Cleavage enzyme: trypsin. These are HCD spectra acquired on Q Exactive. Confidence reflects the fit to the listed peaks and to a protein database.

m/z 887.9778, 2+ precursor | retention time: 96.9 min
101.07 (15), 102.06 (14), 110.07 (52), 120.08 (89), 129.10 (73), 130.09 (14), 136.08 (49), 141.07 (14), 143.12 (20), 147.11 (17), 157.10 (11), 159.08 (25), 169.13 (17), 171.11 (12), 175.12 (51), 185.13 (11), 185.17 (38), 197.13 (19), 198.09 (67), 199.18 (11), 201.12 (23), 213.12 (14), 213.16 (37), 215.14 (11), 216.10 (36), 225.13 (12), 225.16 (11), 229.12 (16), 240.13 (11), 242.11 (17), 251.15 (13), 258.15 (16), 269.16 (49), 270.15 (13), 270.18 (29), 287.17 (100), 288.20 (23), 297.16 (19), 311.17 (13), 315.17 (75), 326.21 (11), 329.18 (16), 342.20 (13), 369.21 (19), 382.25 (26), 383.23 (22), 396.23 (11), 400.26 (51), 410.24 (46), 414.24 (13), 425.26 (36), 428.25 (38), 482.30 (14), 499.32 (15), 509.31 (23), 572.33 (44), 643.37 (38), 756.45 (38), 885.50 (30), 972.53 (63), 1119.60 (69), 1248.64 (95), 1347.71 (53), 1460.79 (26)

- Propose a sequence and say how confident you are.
  GTGVLVEFSELAFHLR (0.99)

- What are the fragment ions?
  {"102.06": "immonium E", "110.07": "immonium H", "120.08": "immonium F", "129.10": "int GV-CO", "141.07": "b2-H2O", "157.10": "int GV", "159.08": "b2", "175.12": "y1", "185.13": "int LA", "185.17": "int VL-CO", "198.09": "b3-H2O", "201.12": "int VE-CO", "213.16": "int VL", "216.10": "b3", "229.12": "int VE", "240.13": "int TGV-H2O", "251.15": "int HL", "258.15": "int TGV", "270.18": "int GVL", "287.17": "a4", "288.20": "y2", "297.16": "b4-H2O", "315.17": "b4", "342.20": "int LVE", "400.26": "a5", "410.24": "b5-H2O", "425.26": "y3", "428.25": "b5", "509.31": "b6-H2O", "572.33": "y4", "643.37": "y5", "756.45": "y6", "885.50": "y7", "972.53": "y8", "1119.60": "y9", "1248.64": "y10", "1347.71": "y11", "1460.79": "y12"}

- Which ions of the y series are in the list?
  y1, y2, y3, y4, y5, y6, y7, y8, y9, y10, y11 and y12.

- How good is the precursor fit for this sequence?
  The calculated m/z equals 887.9780; accordingly, the error equals -0.2 ppm.

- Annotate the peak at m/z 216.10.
  The peak at m/z 216.10 is b3: the first 3 residues (GTG), charge 1+.

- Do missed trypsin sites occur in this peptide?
  There are none.